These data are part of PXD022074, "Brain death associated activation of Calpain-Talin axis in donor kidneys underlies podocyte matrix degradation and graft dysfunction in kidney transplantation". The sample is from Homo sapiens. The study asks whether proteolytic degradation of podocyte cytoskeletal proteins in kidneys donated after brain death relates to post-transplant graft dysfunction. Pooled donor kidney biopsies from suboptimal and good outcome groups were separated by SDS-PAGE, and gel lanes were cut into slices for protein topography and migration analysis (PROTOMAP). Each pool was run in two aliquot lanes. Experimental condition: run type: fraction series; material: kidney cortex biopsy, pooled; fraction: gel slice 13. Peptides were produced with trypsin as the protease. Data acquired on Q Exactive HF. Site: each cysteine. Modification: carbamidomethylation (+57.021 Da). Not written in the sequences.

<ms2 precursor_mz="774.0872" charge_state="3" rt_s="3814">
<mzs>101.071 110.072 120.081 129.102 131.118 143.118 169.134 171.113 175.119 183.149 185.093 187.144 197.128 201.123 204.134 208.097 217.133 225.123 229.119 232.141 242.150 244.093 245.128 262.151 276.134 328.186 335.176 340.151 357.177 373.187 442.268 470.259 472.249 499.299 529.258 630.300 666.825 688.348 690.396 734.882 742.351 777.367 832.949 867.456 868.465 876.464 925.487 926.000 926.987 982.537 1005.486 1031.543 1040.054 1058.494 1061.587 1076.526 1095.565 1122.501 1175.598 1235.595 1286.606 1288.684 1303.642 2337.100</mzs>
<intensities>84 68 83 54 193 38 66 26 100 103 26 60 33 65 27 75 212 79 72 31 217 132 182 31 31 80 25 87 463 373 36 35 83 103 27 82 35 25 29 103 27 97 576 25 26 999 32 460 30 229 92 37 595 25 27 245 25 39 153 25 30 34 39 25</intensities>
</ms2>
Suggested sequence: LQDLVSPVYSYLWTRPAVGR - 90%
Mods: none | Intensity explained: 64% | Backbone bonds with an ion: 9 of 19 | Protein: Nondiscriminating glutamyl-tRNA synthetase EARS2, mitochondrial (EARS2, Q5JPH6) | Organism: Homo sapiens | Precursor neutral mass: 2319.240 Da | Stretches of unproven order: L1-Q2, P7-V8, Y9-R15, P16-V18
Fragment ions: 101.071 [immonium Q], 143.118 [internal AV-CO], 169.134 [internal PV-CO], 171.113 [internal AV], 175.119 [y1], 185.093 [internal SP], 197.128 [internal PV], 201.123 [internal DL-CO], 225.123 [b2-NH3], 229.119 [internal DL], 232.141 [y2], 242.150 [b2], 244.093 [internal QD], 328.186 [internal DLV], 340.151 [b3-NH3], 357.177 [b3], 442.268 [a4], 470.259 [b4], 499.299 [y5], 734.882 [y12(2+)], 832.949 [y14(2+)], 867.456 [y15-H2O(2+)], 876.464 [y15(2+)], 926.000 [y16(2+)], 982.537 [y17(2+)], 1031.543 [y18-NH3(2+)], 1040.054 [y18(2+)], 1095.565 [y19-NH3(2+)], 1288.684 [y11-NH3]